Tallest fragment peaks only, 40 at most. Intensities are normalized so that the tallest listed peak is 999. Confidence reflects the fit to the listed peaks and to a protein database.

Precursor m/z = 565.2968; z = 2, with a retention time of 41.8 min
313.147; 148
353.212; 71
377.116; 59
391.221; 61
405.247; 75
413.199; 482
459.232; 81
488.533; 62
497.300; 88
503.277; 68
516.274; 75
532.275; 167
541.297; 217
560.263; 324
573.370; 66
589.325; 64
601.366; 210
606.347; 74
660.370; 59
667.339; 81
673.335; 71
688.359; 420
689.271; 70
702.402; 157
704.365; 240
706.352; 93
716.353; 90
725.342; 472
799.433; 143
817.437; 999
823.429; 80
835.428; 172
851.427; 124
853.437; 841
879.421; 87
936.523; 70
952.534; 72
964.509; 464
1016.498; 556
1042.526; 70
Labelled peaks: 313.147 y2, 405.247 b3, 413.199 internal PVTD, 560.263 internal PVTDF, 573.370 a5, 601.366 b5, 702.402 b6, 725.342 y6, 799.433 b7-H2O, 817.437 b7, 835.428 y7-H2O, 853.437 y7, 964.509 b8, 1016.498 y8
Call: IYKPVTDFF
Assignment confidence: 0.99
Next best: none in contention
Modified residues: none; Molecular formula: C57H80N10O14; Matched intensity: 65%; Bond coverage: 7 of 8; Protein match: Leucine-rich PPR motif-containing protein, mitochondrial (LRPPRC, P42704); Position in protein: 1250-1258; Protein's organism: Homo sapiens; Neutral mass: 1128.579 Da; Order taken from the database: P4-V5

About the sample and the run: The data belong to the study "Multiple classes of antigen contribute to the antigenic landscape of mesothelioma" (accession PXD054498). The sample under study is from Homo sapiens. Sample details: material: pleural effusion cells; clinical group: epithelioid malignant pleural mesothelioma; extract: HLA class I peptides (W6/32 immunoprecipitation). Keep in mind that nobody digested this sample with a protease before measuring it. Acquired on Bruker Daltonics timsTOF series.